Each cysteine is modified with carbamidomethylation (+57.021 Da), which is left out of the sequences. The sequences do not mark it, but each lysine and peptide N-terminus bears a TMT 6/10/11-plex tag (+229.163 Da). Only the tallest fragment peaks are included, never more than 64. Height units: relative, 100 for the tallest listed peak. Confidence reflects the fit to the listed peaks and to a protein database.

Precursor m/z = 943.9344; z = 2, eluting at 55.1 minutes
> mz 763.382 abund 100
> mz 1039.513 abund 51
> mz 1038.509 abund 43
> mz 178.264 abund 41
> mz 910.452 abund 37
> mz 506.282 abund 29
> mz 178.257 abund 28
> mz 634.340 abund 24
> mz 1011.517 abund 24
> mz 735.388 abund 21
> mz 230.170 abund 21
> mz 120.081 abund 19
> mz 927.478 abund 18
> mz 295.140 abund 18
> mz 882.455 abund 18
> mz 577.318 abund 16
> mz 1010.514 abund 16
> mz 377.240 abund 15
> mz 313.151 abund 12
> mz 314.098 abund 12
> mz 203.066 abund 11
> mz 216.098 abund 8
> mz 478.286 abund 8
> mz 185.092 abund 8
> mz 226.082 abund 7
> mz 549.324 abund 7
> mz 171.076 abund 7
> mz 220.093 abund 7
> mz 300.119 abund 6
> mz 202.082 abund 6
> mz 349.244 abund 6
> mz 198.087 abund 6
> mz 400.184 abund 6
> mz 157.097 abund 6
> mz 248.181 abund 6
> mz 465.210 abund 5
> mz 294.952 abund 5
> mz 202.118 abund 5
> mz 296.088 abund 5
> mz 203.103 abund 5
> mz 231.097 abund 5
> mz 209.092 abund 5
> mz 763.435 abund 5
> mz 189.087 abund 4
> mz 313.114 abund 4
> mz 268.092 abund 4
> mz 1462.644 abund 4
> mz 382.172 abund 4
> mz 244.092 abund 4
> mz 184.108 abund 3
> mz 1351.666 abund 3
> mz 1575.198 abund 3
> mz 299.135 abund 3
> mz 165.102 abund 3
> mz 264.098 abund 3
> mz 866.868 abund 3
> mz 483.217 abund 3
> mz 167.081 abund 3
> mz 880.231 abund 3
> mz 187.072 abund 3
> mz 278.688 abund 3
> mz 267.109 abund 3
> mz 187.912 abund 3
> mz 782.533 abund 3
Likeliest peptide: FEAGEFQPSQSTENS, probability 99%
Chemical formula: C78[13C]4H120N19[15N]O31 | Monoisotopic mass: 1885.8533 Da | Precursor error: +0.5 ppm | Intensity explained: 72% | Organism: Cricetulus griseus | Neutral mass: 1885.854 Da | Order not shown by the fragments: P8-E13, N14-S15
Ion assignments: 220.093 y2, 377.240 b1, 506.282 b2, 577.318 b3, 634.340 b4, 763.382 b5, 910.452 b6, 1038.509 b7, 202.082 y2-H2O, 203.066 y2-NH3, 349.244 a1, 478.286 a2, 549.324 a3, 735.388 a5, 882.455 a6, 1010.514 a7, 157.097 internal-PS-CO, 167.081 internal-PS-H2O, 171.076 internal-ST-H2O, 185.092 internal-PS, 187.072 internal-GE, 189.087 internal-ST, 198.087 internal-SQ-H2O, 203.103 internal-TE-CO, 216.098 internal-SQ, 226.082 internal-EN-H2O, 231.097 internal-TE, 244.092 internal-EN, 295.140 internal-QPS-H2O, 313.151 internal-QPS, 400.184 internal-PSQS, 120.081 immonium F, 230.170 tag ion, 1039.513 b7 isotope

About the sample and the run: The sample was sourced from Cricetulus griseus. Recorded for this sample: tmt channels: CHO-K1-IgG cells, CHL-YN-IgG cells, lung tissue (triplicates); fraction: 23. Cleavage enzyme: trypsin. Acquired on Orbitrap Fusion Lumos with HCD.